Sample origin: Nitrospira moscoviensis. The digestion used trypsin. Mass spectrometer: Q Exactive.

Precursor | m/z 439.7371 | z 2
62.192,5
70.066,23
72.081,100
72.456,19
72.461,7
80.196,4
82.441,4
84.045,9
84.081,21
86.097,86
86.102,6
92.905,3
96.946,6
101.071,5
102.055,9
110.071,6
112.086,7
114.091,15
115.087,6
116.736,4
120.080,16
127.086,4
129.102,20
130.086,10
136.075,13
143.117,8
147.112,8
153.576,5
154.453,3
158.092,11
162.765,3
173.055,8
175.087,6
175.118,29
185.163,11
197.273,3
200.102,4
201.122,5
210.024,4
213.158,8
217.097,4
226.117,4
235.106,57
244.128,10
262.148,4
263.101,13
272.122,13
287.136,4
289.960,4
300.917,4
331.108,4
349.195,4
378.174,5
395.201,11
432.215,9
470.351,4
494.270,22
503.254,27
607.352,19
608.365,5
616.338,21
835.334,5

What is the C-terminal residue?
R (arginine).

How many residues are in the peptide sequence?
Residues: 8.

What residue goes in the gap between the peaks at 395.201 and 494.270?
Delta = 99.069; match: valine (V) (residue mass 99.068).

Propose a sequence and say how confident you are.
DGVIVYGR (98%)

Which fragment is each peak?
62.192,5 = unknown
70.066,23 = unknown
72.081,100 = imm V
72.456,19 = unknown
72.461,7 = unknown
80.196,4 = unknown
82.441,4 = unknown
84.045,9 = unknown
84.081,21 = unknown
86.097,86 = imm L/I
86.102,6 = unknown
92.905,3 = unknown
96.946,6 = unknown
101.071,5 = unknown
102.055,9 = unknown
110.071,6 = unknown
112.086,7 = imm R-NH3
114.091,15 = unknown
115.087,6 = unknown
116.736,4 = unknown
120.080,16 = unknown
127.086,4 = unknown
129.102,20 = unknown
130.086,10 = unknown
136.075,13 = imm Y
143.117,8 = unknown
147.112,8 = unknown
153.576,5 = unknown
154.453,3 = unknown
158.092,11 = y1-NH3
162.765,3 = unknown
173.055,8 = b2
175.087,6 = unknown
175.118,29 = y1
185.163,11 = int VI-CO
197.273,3 = unknown
200.102,4 = unknown
201.122,5 = unknown
210.024,4 = unknown
213.158,8 = int VI
217.097,4 = unknown
226.117,4 = unknown
235.106,57 = unknown
244.128,10 = a3
262.148,4 = unknown
263.101,13 = unknown
272.122,13 = b3
287.136,4 = unknown
289.960,4 = unknown
300.917,4 = unknown
331.108,4 = unknown
349.195,4 = unknown
378.174,5 = y3-NH3
395.201,11 = y3
432.215,9 = unknown
470.351,4 = unknown
494.270,22 = y4
503.254,27 = unknown
607.352,19 = y5
608.365,5 = unknown
616.338,21 = unknown
835.334,5 = unknown

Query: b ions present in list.
b2 and b3.

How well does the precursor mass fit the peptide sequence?
The mass error is -7.0 ppm, as the calculated m/z is 439.7402.

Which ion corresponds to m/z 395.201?
The signal at m/z 395.201 is annotated y3: the last 3 residues (YGR), charge 1+.